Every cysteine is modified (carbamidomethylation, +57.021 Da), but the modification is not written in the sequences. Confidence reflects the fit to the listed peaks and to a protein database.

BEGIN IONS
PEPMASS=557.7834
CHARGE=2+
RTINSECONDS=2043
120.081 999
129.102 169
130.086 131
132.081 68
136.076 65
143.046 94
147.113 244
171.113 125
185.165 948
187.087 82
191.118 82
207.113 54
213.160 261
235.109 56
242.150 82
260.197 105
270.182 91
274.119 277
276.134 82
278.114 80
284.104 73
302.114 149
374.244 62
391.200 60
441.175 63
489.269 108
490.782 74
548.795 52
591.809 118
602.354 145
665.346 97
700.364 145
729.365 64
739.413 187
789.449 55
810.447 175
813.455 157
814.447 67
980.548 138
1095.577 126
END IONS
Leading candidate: DWIYNYIK
P(correct): 0.99
Elemental formula: C55H75N11O14; Calculated mass: 1113.5495 Da; Explained intensity: 26%; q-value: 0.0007; Measured neutral mass: 1113.552 Da; Residues whose order the peaks leave open: D1-W2, Y4-Y6
Peaks accounted for:
- 129.10: y1-H2O
- 130.09: y1-NH3
- 136.08: imm(Y)
- 147.11: y1
- 260.20: y2
- 274.12: a2
- 284.10: b2-H2O
- 302.11: b2
- 391.20: internal IYN
- 441.18: internal YNY
- 700.36: y5
- 813.46: y6

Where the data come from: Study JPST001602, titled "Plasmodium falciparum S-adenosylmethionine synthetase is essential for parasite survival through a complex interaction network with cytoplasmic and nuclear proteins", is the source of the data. The sample: organism: Plasmodium falciparum; strain: NF54; extract: streptavidin pull-down of biotinylated proteins; method: nanoLC-MS/MS Orbitrap Exploris 480 DDA positive mode. Cleavage enzyme: trypsin. The data were collected using HCD fragmentation.